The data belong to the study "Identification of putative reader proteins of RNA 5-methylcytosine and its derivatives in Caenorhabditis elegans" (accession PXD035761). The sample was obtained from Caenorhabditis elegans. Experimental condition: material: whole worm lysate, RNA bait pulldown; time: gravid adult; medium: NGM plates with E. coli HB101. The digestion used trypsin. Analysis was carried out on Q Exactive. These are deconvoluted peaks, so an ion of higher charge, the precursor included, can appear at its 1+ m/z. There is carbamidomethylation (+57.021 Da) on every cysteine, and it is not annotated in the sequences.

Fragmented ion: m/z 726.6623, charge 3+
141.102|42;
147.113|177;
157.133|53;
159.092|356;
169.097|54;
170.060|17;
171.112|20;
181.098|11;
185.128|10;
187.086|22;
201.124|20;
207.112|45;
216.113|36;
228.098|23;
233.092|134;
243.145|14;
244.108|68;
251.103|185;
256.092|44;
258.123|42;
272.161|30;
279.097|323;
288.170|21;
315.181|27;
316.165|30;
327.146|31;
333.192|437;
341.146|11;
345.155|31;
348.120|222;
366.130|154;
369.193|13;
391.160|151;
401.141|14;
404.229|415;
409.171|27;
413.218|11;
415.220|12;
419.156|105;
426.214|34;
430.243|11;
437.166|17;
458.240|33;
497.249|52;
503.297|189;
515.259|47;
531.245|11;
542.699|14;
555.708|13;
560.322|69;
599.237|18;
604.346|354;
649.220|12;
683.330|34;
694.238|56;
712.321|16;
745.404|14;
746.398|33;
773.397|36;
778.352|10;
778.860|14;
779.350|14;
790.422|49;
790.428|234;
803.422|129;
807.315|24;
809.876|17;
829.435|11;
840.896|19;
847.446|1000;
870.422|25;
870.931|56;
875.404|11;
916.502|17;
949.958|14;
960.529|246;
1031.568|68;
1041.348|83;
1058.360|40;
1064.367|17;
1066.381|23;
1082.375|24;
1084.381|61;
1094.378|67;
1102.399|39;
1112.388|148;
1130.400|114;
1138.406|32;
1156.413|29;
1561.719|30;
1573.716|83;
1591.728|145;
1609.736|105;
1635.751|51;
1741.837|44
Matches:
* APLMHNPNCITCEQPMHK (prob. 90%)
Modified residues: only the fixed ones | Calculated monoisotopic mass: 2176.9639 Da | Share of listed intensity explained: 4% | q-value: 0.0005 | Taxon: Caenorhabditis elegans | Order taken from the database: A1-P2, L3-M4, H5-N8, C9-P15, M16-H17
What each peak is: [(141.102, "a2"), (147.113, "y1"), (169.097, "b2"), (413.218, "b4"), (415.220, "y3"), (875.404, "b8")]